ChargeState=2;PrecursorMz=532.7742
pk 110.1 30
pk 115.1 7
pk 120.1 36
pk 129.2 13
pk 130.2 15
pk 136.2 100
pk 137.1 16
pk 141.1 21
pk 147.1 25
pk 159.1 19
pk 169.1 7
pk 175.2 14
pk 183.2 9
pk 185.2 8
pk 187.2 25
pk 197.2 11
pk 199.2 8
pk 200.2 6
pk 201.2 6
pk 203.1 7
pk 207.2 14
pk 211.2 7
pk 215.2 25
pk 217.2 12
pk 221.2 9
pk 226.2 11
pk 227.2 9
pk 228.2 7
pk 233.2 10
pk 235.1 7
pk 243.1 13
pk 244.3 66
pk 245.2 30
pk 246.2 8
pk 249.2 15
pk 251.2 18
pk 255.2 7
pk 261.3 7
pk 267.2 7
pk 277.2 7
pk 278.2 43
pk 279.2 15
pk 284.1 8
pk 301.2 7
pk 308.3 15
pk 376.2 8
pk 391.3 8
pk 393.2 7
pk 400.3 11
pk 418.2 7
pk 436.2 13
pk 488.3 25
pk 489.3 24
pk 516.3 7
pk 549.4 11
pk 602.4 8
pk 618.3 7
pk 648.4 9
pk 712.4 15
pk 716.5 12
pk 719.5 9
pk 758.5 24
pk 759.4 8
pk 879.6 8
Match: ADYNLPFPK
ID confidence: 99%
Mods: none
Chemical formula: C51H73N11O14
Monoisotopic mass: 1063.5338 Da
Mass error: +0.0 ppm
Matched intensity: 36%
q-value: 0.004
From protein: 60S ribosomal protein L4 (LOC408526, A0A7M7MUI0)
Protein positions: 277-285
Residues the ladder does not order: A1-D2, Y3-N4
Marked peaks:
pk 110.1 30 <?>
pk 115.1 7 <?>
pk 120.1 36 <immonium F>
pk 129.2 13 <y1-H2O>
pk 130.2 15 <y1-NH3>
pk 136.2 100 <immonium Y>
pk 137.1 16 <?>
pk 141.1 21 <?>
pk 147.1 25 <y1>
pk 159.1 19 <a2>
pk 169.1 7 <b2-H2O>
pk 175.2 14 <?>
pk 183.2 9 <?>
pk 185.2 8 <?>
pk 187.2 25 <b2>
pk 197.2 11 <?>
pk 199.2 8 <?>
pk 200.2 6 <?>
pk 201.2 6 <?>
pk 203.1 7 <?>
pk 207.2 14 <?>
pk 211.2 7 <?>
pk 215.2 25 <?>
pk 217.2 12 <?>
pk 221.2 9 <?>
pk 226.2 11 <y2-H2O>
pk 227.2 9 <?>
pk 228.2 7 <?>
pk 233.2 10 <?>
pk 235.1 7 <?>
pk 243.1 13 <?>
pk 244.3 66 <y2>
pk 245.2 30 <?>
pk 246.2 8 <?>
pk 249.2 15 <?>
pk 251.2 18 <?>
pk 255.2 7 <?>
pk 261.3 7 <?>
pk 267.2 7 <?>
pk 277.2 7 <?>
pk 278.2 43 <?>
pk 279.2 15 <?>
pk 284.1 8 <?>
pk 301.2 7 <y5 2+>
pk 308.3 15 <?>
pk 376.2 8 <?>
pk 391.3 8 <y3>
pk 393.2 7 <?>
pk 400.3 11 <?>
pk 418.2 7 <?>
pk 436.2 13 <?>
pk 488.3 25 <y4>
pk 489.3 24 <?>
pk 516.3 7 <?>
pk 549.4 11 <?>
pk 602.4 8 <?>
pk 618.3 7 <?>
pk 648.4 9 <?>
pk 712.4 15 <?>
pk 716.5 12 <?>
pk 719.5 9 <?>
pk 758.5 24 <?>
pk 759.4 8 <?>
pk 879.6 8 <?>

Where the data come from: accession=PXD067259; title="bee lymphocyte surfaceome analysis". Sample organism: Apis mellifera. The sample: material: hemocytes; extract: cell-surface tryptic shaving peptides. enzyme=trypsin. Instrument and fragmentation method: Orbitrap Exploris 240, HCD. Fragment masses are of low resolution, good to about 0.5 m/z.